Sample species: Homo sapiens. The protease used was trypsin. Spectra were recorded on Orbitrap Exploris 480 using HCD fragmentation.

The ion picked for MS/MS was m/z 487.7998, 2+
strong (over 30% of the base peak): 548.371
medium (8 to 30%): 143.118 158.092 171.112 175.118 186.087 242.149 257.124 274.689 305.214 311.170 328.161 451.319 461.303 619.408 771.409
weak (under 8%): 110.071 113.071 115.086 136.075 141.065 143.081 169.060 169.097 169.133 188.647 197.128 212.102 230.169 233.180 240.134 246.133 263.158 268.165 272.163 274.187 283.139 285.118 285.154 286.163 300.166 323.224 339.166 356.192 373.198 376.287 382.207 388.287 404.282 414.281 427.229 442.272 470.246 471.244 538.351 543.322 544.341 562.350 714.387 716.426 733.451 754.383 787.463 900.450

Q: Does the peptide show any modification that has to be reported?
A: Reportable modification: yes; a TMTpro tag on K7.

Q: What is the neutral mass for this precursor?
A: A neutral mass of 973.585 Da follows from (m/z − 1.00728) × 2.

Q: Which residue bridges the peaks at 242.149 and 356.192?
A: The spacing of 114.043 matches asparagine (N), whose residue mass is 114.043.

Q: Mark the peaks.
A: 451.319 -> y1, 548.371 -> y2, 619.408 -> y3, 733.451 -> y4, 171.112 -> b2, 242.149 -> b3, 356.192 -> b4, 427.229 -> b5, 716.426 -> y4-NH3, 787.463 -> y5-NH3, 339.166 -> b4-NH3, 143.118 -> a2, 257.124 -> internal AAN, 283.139 -> internal NAP, 328.161 -> internal AANA, 305.214 -> whole tag

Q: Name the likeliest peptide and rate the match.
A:
  VAANAPK[TMTpro] (98%)

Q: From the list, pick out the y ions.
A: y1, y2, y3 and y4.

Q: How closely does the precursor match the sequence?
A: The calculated m/z equals 487.8013; accordingly, the error equals -3.2 ppm.

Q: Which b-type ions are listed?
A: b2, b3, b4 and b5.

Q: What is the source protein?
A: Clathrin heavy chain 1 (CLTC, Q00610), residues 383 to 389.